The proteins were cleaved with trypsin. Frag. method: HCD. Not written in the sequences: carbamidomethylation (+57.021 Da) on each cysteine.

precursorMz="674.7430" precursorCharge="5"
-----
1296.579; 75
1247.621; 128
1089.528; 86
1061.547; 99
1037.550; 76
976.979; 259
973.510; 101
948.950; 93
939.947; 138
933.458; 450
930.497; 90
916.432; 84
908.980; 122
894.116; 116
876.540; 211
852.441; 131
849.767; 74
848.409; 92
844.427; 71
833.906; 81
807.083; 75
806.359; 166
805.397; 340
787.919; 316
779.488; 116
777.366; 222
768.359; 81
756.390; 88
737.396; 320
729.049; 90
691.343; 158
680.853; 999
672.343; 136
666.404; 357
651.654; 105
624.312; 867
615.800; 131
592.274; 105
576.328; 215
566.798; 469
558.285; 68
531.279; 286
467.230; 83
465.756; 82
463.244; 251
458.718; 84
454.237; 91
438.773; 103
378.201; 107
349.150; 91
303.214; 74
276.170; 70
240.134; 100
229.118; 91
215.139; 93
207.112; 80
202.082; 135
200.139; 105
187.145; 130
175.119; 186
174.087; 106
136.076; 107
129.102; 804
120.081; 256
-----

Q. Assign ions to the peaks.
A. {"Imm-F": 120.081, "a2+": 174.087, "y1+": 175.119, "int. TL-CO": 187.145, "int. AK": 200.139, "b2+": 202.082, "int. TL": 215.139, "int. LD": 229.118, "int. FK": 276.170, "y2+": 303.214, "b3+": 349.150, "y9+++": 378.201, "y11+++": 454.237, "y3+": 463.244, "y7++": 467.230, "y8++": 531.279, "y9-NH3++": 558.285, "y9++": 566.798, "y4+": 576.328, "b5+": 592.274, "y10-NH3++": 615.800, "y10++": 624.312, "y11-NH3++": 672.343, "y11++": 680.853, "b6+": 691.343, "y12++": 737.396, "b13-H2O++": 768.359, "b13++": 777.366, "y13++": 787.919, "y6+": 805.397, "b14++": 833.906, "y14++": 852.441, "y15++": 908.980, "y7+": 933.458, "b16-H2O++": 939.947, "b16++": 948.950, "y16++": 973.510, "y17++": 1037.550, "y8+": 1061.547, "y10+": 1247.621, "b11+": 1296.579}

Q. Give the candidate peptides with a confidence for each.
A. NSFKDVDQSFQKELETLLDAKQNDICKR
Match probability: 0.99
Next best: none in contention

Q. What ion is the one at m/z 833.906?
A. The signal at m/z 833.906 corresponds to b14++, namely the first 14 residues (NSFKDVDQSFQKEL), charge 2+.

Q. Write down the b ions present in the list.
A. b2, b3, b5, b6, b11, b13, b14 and b16.

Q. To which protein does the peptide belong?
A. Guanylate-binding protein 5 (GBP5, Q96PP8), residues 369 to 396.